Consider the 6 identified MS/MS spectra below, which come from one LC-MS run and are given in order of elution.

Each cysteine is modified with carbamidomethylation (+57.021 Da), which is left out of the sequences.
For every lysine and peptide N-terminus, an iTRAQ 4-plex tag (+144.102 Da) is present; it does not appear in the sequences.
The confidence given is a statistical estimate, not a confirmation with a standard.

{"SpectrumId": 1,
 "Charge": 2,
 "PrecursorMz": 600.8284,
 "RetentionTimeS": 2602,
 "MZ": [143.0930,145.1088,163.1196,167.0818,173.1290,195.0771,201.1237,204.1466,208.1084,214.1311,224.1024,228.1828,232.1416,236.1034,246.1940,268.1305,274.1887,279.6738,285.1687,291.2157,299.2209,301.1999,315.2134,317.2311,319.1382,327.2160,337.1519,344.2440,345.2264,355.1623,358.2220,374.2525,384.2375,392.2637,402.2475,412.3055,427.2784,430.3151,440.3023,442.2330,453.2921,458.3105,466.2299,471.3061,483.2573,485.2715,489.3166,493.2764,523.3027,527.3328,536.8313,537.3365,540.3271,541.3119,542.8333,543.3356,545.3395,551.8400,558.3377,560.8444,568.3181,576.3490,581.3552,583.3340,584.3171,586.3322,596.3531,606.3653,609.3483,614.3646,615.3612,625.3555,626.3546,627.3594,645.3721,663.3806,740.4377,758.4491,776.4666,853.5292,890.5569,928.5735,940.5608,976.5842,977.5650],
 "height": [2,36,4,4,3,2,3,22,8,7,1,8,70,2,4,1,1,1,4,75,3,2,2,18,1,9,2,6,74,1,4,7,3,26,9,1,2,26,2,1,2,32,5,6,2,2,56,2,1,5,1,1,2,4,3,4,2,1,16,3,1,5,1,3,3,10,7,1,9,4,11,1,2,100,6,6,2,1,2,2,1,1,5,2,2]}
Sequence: SLLSS(ph)PTK
Probability: 0.90
Competing matches: SLLS(ph)SPTK (0.05)
Modified residues: phosphorylation on S5; Theoretical neutral mass: 1199.6406 Da; Mass error: +1.3 ppm; Neutral mass: 1199.642 Da
Peak assignments (first sequence): 291.2157 y1, 345.2264 b2, 232.1416 b1, 489.3166 y3, 145.1088 whole tag, 458.3105 b3, 392.2637 y2, 430.3151 a3, 204.1466 a1, 317.2311 a2, 558.3377 y4-H3PO4, 327.2160 b2-H2O, 374.2525 y2-H2O, 645.3721 y5-H3PO4, 471.3061 y3-H2O, 527.3328 b4-H2O, 614.3646 b5-H3PO4, 201.1237 internal LS, 173.1290 internal LS-CO, 545.3395 b4, 440.3023 b3-H2O, 551.8400 prec-H3PO4 2+, 274.1887 y1-NH3, 279.6738 y4-H3PO4 2+, 758.4491 y6-H3PO4

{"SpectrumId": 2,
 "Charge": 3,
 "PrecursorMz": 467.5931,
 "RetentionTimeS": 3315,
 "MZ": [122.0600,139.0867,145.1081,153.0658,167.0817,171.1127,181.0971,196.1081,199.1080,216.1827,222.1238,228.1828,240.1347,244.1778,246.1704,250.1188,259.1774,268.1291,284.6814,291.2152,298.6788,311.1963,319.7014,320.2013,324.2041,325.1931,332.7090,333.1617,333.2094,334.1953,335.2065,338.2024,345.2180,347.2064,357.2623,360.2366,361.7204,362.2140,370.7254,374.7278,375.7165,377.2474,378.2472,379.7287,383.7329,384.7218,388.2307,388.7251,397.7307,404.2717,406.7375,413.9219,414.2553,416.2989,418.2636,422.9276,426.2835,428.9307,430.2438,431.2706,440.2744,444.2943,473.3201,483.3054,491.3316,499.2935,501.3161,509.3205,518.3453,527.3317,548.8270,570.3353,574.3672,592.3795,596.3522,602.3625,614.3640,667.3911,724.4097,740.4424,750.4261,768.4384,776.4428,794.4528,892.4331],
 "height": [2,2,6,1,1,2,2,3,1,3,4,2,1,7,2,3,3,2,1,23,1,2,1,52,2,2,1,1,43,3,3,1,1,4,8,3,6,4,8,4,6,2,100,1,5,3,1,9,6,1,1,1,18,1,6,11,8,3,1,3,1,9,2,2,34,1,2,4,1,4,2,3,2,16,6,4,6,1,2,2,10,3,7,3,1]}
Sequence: VLSTS(ph)PTISK
Probability: 0.90
Competing matches: VLST(ph)SPTISK (0.10)
Modified residues: phosphorylation on S5; Theoretical neutral mass: 1399.7567 Da; Mass error: +0.5 ppm; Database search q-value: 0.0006; Neutral mass: 1399.757 Da
Peak assignments (first sequence): 378.2472 y2, 491.3316 y3, 291.2152 y1, 592.3795 y4, 444.2943 b3, 357.2623 b2, 426.2835 b3-H2O, 244.1778 b1, 145.1081 whole tag, 614.3640 b5-H3PO4, 527.3317 b4-H2O, 360.2366 y2-H2O, 216.1827 a1, 574.3672 y4-H2O, 473.3201 y3-H2O, 246.1704 y3 2+, 171.1127 internal PT-CO, 181.0971 internal PT-H2O, 199.1080 internal PT, 892.4331 b7-H2O, 345.2180 y5 2+, 416.2989 a3, 379.7287 y6-H3PO4 2+

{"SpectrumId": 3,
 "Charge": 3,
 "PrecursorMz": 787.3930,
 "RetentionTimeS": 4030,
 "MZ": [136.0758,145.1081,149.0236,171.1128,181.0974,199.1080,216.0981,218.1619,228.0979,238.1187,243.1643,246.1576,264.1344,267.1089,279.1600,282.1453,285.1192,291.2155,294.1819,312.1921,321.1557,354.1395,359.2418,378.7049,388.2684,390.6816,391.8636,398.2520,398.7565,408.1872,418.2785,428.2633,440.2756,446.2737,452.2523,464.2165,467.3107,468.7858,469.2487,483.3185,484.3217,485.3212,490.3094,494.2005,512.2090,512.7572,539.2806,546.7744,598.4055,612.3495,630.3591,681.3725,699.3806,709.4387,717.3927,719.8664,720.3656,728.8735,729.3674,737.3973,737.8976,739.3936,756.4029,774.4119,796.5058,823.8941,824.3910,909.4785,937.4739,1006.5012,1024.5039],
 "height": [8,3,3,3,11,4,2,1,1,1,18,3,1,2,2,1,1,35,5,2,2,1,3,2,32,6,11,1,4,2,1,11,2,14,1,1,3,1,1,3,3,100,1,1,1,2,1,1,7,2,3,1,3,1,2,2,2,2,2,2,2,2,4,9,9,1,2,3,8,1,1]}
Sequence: TLSPSSGYSSQSGT(ph)PTLPPK
Probability: 0.90
Modified residues: phosphorylation on T14; Theoretical neutral mass: 2359.1552 Da; Mass error: +0.8 ppm; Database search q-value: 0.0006; Neutral mass: 2359.157 Da
Peak assignments: 485.3212 y3, 291.2155 y1, 388.2684 y2, 243.1643 y3 2+, 446.2737 b3, 428.2633 b3-H2O, 181.0974 internal PT-H2O, 774.4119 b7, 796.5058 y6, 136.0758 imm Y, 937.4739 b8, 598.4055 y4, 294.1819 internal PTL-H2O, 398.7565 y6 2+, 199.1080 internal PT, 756.4029 b7-H2O, 467.3107 y3-H2O, 359.2418 b2, 630.3591 b5, 909.4785 a8, 246.1576 b1, 699.3806 b6-H2O, 171.1128 internal PT-CO, 145.1081 whole tag, 312.1921 internal PTL, 440.2756 y7-H3PO4 2+, 717.3927 b6, 216.0981 internal SQ, 612.3495 b5-H2O, 468.7858 y8-H3PO4 2+, 418.2785 a3, 1006.5012 b9-H2O, 1024.5039 b9, 218.1619 a1

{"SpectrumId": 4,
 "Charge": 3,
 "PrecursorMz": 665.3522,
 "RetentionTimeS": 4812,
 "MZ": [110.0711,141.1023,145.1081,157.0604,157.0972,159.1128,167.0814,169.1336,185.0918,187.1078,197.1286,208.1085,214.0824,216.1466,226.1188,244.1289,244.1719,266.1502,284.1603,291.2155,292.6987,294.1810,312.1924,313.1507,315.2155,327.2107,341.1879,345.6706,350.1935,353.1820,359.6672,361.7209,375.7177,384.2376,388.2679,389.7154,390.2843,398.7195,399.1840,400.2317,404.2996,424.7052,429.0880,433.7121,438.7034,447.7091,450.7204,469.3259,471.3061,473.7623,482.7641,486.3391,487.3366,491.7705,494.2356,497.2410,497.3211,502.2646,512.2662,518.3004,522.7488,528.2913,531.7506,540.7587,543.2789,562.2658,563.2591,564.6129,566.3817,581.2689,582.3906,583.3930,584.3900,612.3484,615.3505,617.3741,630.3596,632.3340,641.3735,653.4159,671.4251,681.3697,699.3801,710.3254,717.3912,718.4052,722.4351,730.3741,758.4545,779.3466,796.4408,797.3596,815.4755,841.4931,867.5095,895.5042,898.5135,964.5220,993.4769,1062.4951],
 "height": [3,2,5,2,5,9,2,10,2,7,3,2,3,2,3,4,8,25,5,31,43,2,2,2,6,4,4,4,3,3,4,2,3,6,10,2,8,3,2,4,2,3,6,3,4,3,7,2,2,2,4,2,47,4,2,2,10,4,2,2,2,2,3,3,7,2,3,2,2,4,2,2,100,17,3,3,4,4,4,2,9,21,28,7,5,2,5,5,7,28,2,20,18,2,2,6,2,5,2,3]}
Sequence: AVS(ph)LDSPVSVGSSPPVK
Probability: 0.99
Modified residues: phosphorylation on S3; Theoretical neutral mass: 1993.0377 Da; Mass error: -1.4 ppm; Neutral mass: 1993.035 Da
Peak assignments: 584.3900 y4, 487.3366 y3, 292.6987 y4 2+, 291.2155 y1, 779.3466 b6-H2O, 699.3801 b6-H3PO4, 266.1502 internal SPV-H2O, 797.3596 b6, 815.4755 y7, 612.3484 b5-H3PO4, 497.3211 b4-H3PO4, 169.1336 internal PV-CO, 159.1128 internal VS-CO, 671.4251 y5, 390.2843 y2, 244.1719 y3 2+, 758.4545 y6, 187.1078 internal VS, 710.3254 b5, 384.2376 b3-H3PO4, 315.2155 b2, 895.5042 b8-H3PO4, 284.1603 internal SPV, 157.0972 internal VG, 145.1081 whole tag, 327.2107 y5-H2O 2+, 244.1289 internal SVG, 1062.4951 b9-H2O, 226.1188 internal SVG-H2O, 197.1286 internal PV, 653.4159 y5-H2O, 185.0918 internal SP, 294.1810 internal PPV, 167.0814 internal SP-H2O, 566.3817 y4-H2O, 993.4769 b8, 216.1466 b1, 469.3259 y3-H2O, 796.4408 b7-H3PO4

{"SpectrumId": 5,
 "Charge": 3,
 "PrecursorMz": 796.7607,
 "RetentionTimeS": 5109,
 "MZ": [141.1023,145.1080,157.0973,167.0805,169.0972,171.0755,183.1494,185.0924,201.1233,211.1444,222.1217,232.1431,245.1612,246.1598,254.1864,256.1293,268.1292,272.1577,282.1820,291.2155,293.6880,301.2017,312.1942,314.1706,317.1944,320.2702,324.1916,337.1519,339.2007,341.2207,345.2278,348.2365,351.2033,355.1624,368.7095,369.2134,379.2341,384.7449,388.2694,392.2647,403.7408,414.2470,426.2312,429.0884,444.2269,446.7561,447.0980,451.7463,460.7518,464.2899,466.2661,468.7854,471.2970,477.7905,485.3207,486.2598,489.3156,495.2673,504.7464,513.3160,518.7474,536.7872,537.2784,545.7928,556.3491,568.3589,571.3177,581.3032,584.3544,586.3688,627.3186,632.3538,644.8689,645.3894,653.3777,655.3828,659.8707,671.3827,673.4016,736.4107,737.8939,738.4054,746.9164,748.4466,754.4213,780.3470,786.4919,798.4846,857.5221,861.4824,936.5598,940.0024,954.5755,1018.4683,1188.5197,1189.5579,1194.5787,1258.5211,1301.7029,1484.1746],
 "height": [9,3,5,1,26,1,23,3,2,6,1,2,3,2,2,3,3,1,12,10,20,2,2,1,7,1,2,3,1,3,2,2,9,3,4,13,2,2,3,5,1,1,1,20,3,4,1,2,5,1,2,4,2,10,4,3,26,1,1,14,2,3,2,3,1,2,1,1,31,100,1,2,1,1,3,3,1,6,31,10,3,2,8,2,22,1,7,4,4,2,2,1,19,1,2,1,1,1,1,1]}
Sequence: TAPVAST(ph)PSSTPIPALSPPTK
Probability: 0.85
Competing matches: TAPVASTPSST(ph)PIPALSPPTK (0.05)
Modified residues: phosphorylation on T7; Theoretical neutral mass: 2387.2593 Da; Mass error: +0.4 ppm; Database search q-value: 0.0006; Neutral mass: 2387.260 Da
Peak assignments (first sequence): 586.3688 y4, 584.3544 b5, 673.4016 y5, 169.0972 internal AP, 489.3156 y3, 183.1494 internal PI-CO, 754.4213 b7-H3PO4, 293.6880 y4 2+, 954.5755 y8, 513.3160 b4, 369.2134 internal PALS, 282.1820 internal IPA, 291.2155 y1, 477.7905 y8 2+, 141.1023 internal AP-CO, 317.1944 b2, 786.4919 y6, 671.3827 b6, 211.1444 internal PI, 392.2647 y2, 157.0973 internal PS-CO, 468.7854 y8-H2O 2+, 485.3207 a4, 857.5221 y7, 245.1612 y3 2+, 653.3777 b6-H2O, 185.0924 internal PS, 145.1080 whole tag, 379.2341 internal PIPA, 466.2661 internal PALSP, 201.1233 internal LS, 936.5598 y8-H2O, 246.1598 b1, 568.3589 y4-H2O, 384.7449 y6-H2O 2+, 312.1942 internal TPI, 414.2470 b3, 1018.4683 b9-H2O, 167.0805 internal PS-H2O, 339.2007 internal APVA

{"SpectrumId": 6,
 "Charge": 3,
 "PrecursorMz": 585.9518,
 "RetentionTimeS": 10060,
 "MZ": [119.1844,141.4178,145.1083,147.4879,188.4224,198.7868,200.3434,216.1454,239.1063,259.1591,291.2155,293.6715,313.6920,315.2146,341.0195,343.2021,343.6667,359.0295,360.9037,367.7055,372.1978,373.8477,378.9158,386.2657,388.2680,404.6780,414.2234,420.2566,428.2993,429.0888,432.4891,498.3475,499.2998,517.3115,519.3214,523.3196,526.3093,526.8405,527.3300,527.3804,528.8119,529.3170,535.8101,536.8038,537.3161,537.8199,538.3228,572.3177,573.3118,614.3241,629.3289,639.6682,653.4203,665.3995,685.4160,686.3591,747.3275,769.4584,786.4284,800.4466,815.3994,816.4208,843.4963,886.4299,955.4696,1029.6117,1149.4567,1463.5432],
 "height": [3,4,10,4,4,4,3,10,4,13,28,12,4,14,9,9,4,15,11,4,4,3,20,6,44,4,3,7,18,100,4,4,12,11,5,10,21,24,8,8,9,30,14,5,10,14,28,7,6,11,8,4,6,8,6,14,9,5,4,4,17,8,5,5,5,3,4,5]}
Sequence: LGAGEGGEASVS(ph)PEK
Probability: 0.95
Modified residues: phosphorylation on S12; Theoretical neutral mass: 1754.8331 Da; Mass error: +0.2 ppm; Neutral mass: 1754.834 Da
Peak assignments: 291.2155 y1, 815.3994 b8, 315.2146 b2, 686.3591 b7, 259.1591 y3 2+, 499.2998 y3-H2O, 293.6715 y4-H3PO4 2+, 517.3115 y3, 145.1083 whole tag, 343.2021 y5-H3PO4 2+, 629.3289 b6, 420.2566 y2, 572.3177 b5, 955.4696 b10-H2O, 886.4299 b9

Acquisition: Organism: Homo sapiens. The sample: strain: HCT116; material: cells; extract: IMAC phosphopeptide enrichment; itraq mix: metastatic clone (116, 117) and non-metastatic parent clone (114, 115). Digestion enzyme: trypsin. Measured on LTQ Orbitrap Velos.